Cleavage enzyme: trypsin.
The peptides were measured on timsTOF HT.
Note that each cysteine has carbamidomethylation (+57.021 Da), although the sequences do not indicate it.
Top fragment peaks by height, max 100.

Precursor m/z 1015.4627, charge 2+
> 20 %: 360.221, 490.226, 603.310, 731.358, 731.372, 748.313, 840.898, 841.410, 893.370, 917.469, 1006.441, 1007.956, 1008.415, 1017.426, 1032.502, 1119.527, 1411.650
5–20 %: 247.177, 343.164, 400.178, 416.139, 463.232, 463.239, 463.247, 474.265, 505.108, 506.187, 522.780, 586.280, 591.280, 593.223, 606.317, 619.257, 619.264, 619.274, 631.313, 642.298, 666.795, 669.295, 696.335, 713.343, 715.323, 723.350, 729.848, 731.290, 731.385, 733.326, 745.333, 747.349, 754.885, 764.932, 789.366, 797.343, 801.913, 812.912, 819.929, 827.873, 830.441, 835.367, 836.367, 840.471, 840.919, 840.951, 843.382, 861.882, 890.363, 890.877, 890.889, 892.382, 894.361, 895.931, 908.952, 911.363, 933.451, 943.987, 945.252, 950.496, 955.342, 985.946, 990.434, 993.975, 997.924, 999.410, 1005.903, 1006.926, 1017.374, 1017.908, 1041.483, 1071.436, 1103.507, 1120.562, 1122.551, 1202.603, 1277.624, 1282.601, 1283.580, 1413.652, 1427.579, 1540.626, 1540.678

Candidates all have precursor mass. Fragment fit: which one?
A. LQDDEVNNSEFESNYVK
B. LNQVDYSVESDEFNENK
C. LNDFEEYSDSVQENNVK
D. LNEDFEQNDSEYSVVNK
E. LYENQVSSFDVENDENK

Selected: C, LNDFEEYSDSVQENNVK.

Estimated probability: 99%
What each peak is:
b3 343.164
y3 360.221
y4 474.265
b4 490.226
NDFE internal 506.187
y5-NH3 586.280
a5 591.280
y5 603.310
b5 619.274
b6-NH3 731.290
y6 731.372
b6 748.313
y7 830.441
y14-H2O²⁺ 835.367
b7-H2O 893.370
b7-NH3 894.361
b7 911.363
y8 917.469
precursor-H2O²⁺ 1006.441
precursor-NH3²⁺ 1006.926
y9 1032.502
y10 1119.527
y11 1282.601
y12 1411.650
b12 1427.579
y13 1540.678